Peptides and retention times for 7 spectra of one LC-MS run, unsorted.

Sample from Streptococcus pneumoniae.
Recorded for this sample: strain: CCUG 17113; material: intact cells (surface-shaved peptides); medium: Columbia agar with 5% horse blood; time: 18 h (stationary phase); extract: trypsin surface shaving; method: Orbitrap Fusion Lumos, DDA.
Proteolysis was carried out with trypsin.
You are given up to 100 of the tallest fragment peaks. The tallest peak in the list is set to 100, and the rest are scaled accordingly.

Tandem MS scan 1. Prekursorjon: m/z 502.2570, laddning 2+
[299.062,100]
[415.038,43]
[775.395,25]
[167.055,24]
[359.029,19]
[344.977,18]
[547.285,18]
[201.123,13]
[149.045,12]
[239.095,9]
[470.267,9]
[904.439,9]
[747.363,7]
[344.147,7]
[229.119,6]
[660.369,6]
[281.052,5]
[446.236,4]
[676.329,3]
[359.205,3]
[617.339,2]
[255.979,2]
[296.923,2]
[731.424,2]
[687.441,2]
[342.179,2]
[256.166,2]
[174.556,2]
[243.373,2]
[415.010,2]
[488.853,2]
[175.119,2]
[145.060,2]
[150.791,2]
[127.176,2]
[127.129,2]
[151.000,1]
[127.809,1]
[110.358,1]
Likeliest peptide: VEDITSPSR, 99%
Ions assigned: y1 +R at 175.119, y3 +PS at 359.205, y4 +S at 446.236, y5 +T at 547.285, y6 +I at 660.369, y7 +D at 775.395, y8 +E at 904.439, b2 +VE at 229.119, b3 +D at 344.147, y3-NH3 at 342.179, a2 at 201.123
Recorded at 28.5 min

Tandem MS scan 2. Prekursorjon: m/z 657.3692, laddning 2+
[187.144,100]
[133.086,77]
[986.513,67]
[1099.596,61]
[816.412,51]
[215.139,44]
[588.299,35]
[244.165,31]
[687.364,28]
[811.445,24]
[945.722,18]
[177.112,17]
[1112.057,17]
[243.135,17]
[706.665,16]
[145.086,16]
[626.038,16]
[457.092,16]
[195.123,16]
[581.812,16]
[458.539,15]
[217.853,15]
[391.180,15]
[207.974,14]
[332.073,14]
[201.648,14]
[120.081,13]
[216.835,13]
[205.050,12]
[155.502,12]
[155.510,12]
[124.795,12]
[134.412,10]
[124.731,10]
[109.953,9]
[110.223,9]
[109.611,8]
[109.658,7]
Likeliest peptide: TILGIEVSQEPK, 99%
Ions assigned: y2 +PK at 244.165, y5 +SQE at 588.299, y6 +V at 687.364, y7 +E at 816.412, y9 +GI at 986.513, y10 +L at 1099.596, b2 +TI at 215.139, a2 at 187.144, int IE at 243.135
Recorded at 65.8 min

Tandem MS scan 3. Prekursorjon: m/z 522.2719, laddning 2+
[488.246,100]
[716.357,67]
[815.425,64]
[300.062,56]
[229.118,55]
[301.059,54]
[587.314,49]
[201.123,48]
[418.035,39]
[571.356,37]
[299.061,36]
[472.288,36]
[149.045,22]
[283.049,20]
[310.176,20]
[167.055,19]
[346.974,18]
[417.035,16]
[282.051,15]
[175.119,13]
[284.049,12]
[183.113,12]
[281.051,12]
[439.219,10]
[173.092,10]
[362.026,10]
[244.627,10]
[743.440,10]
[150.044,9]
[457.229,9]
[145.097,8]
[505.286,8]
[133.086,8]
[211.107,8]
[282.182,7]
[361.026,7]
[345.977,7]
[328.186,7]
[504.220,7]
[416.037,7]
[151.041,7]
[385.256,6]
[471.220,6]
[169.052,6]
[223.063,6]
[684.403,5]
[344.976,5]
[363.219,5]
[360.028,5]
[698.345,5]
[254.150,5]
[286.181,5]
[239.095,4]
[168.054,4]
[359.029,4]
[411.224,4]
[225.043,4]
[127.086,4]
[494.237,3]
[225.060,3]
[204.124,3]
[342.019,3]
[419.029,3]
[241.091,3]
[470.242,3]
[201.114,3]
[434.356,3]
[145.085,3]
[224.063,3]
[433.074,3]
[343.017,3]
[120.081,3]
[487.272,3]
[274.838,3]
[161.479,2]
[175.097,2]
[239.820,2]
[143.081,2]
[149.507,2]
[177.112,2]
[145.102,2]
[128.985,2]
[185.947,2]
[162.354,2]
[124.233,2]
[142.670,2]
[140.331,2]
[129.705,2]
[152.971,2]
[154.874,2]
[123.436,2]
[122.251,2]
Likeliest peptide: EVVEVPTDR, 99%
Ions assigned: y1 +R at 175.119, y4 +PTD at 488.246, y4^2+ at 244.627, y5 +V at 587.314, y6 +E at 716.357, y7 +V at 815.425, b2 +EV at 229.118, b3 +V at 328.186, b4 +E at 457.229, y4-NH3 at 471.220, y6-H2O at 698.345, b2-H2O at 211.107, b3-H2O at 310.176, b4-H2O at 439.219, a2 at 201.123
Recorded at 38.6 min

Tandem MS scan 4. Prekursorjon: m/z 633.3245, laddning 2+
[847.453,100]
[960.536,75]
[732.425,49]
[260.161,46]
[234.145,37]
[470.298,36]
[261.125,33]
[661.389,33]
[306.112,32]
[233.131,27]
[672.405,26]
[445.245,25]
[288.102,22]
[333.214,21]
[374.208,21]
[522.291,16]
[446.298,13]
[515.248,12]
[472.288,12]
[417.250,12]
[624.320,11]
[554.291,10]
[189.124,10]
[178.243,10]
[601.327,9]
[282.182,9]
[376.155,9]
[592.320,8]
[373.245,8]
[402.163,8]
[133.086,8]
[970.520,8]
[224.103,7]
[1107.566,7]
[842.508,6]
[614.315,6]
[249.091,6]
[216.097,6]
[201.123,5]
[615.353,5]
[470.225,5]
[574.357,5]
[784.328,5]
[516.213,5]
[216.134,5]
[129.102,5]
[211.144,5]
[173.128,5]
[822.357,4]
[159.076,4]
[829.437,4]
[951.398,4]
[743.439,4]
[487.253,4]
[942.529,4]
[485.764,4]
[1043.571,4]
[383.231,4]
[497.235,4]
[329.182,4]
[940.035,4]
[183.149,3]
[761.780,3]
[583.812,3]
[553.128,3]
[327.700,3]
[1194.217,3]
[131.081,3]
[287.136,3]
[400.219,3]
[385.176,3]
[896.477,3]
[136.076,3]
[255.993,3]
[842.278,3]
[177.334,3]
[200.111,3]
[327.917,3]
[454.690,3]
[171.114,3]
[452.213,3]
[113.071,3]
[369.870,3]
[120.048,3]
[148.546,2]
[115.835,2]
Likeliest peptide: GTM[Oxidation]LDASQIVSK, 99%
Ions assigned: y2 +SK at 234.145, y3 +V at 333.214, y4 +I at 446.298, y5 +Q at 574.357, y6 +S at 661.389, y7 +A at 732.425, y8 +D at 847.453, y9 +L at 960.536, y10 +M[Oxidation] at 1107.566, y10^2+ at 554.291, b2 +GT at 159.076, b3 +M[Oxidation] at 306.112, y1-H2O at 129.102, y2-H2O at 216.134, y8-H2O at 829.437, y9-H2O at 942.529, y10-CH4SO at 1043.571, y10-CH4SO^2+ at 522.291, b3-H2O at 288.102, b5-CH4SO at 470.225, b5-H2O at 516.213, a2 at 131.081, p-CH4SO^2+ at 601.327, p-H2O^2+ at 624.320, int SQ at 216.097, int M[Oxidation]L-CO at 233.131, int TM[Oxidation] at 249.091, int M[Oxidation]L at 261.125, int ASQ at 287.136, int SQI at 329.182, int M[Oxidation]LD at 376.155, int ASQI at 400.219, int DASQ at 402.163
Recorded at 44.1 min

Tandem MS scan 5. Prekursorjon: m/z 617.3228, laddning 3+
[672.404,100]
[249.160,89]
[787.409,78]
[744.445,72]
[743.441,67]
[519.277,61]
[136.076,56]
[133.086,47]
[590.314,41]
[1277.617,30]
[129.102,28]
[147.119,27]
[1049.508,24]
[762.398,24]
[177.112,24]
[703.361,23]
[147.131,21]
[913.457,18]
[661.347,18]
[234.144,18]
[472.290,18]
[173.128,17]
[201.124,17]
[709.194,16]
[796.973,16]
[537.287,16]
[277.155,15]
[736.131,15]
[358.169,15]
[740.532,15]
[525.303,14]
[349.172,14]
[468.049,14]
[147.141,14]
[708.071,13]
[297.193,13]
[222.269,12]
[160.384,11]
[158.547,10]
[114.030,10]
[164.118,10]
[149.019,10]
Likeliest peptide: YIPAKDLSAETAAGIDSK, 99%
Ions assigned: y2 +SK at 234.144, y3 +D at 349.172, y5 +GI at 519.277, y6 +A at 590.314, y7 +A at 661.347, y8 +T at 762.398, y11 +SAE at 1049.508, y13 +DL at 1277.617, y14^2+ +K at 703.361, y16^2+ +PA at 787.409, b2 +YI at 277.155, y1-H2O at 129.102, a2 at 249.160, int LS-CO at 173.128, int LS at 201.124, int PAK at 297.193, int PAKDL at 525.303, imm Y at 136.076
Recorded at 48.9 min

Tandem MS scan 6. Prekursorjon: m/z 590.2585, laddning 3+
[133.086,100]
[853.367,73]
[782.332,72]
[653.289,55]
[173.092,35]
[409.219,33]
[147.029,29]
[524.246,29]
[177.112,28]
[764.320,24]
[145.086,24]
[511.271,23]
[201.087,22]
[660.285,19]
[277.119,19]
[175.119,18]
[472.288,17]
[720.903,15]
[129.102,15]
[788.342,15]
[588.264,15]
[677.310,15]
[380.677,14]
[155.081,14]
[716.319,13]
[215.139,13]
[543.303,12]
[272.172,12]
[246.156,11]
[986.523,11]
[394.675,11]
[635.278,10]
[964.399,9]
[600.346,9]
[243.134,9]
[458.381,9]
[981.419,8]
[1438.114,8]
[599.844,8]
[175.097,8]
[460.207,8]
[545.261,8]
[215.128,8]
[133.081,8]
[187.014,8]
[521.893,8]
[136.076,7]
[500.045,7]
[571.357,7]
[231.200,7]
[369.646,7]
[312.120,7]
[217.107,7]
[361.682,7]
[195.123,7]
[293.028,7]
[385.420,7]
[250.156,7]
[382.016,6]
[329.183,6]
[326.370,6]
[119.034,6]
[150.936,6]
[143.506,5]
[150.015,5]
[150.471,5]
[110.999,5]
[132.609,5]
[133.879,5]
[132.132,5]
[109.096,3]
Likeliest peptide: AEKTDDQQAEEDYAR, 99%
Ions assigned: y1 +R at 175.119, y2 +A at 246.156, y3 +Y at 409.219, y4 +D at 524.246, y5 +E at 653.289, y6 +E at 782.332, y7 +A at 853.367, y8 +Q at 981.419, b2 +AE at 201.087, b3 +K at 329.183, b5 +TD at 545.261, b6 +D at 660.285, b7 +Q at 788.342, b7^2+ at 394.675, y5-H2O at 635.278, y6-H2O at 764.320, y8-NH3 at 964.399, a2 at 173.092, int KTDD at 460.207, imm Y at 136.076
Recorded at 47.2 min

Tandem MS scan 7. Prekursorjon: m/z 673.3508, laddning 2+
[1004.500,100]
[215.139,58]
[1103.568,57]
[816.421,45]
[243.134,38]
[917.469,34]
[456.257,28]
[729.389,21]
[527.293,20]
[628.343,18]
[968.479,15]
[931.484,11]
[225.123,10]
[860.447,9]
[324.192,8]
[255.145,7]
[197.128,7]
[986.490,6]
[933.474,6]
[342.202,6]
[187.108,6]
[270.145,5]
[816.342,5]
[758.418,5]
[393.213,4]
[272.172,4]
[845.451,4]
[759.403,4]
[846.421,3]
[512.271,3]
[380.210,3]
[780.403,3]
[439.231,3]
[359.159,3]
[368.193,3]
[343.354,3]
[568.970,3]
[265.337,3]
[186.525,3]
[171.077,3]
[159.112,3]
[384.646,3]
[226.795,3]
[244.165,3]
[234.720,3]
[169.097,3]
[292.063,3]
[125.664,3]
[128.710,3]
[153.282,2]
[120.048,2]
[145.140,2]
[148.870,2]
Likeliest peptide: EIVSTSTTAPSPR, 99%
Ions assigned: y2 +PR at 272.172, y4 +PS at 456.257, y5 +A at 527.293, y6 +T at 628.343, y7 +T at 729.389, y8 +S at 816.421, y9 +T at 917.469, y10 +S at 1004.500, y11 +V at 1103.568, b2 +EI at 243.134, b3 +V at 342.202, y2-NH3 at 255.145, y4-NH3 at 439.231, y10-H2O at 986.490, b2-H2O at 225.123, b3-H2O at 324.192, b5-H2O at 512.271, a2 at 215.139, int VS-CO at 159.112, int AP at 169.097, int VS at 187.108, int TAP at 270.145
Recorded at 35.1 min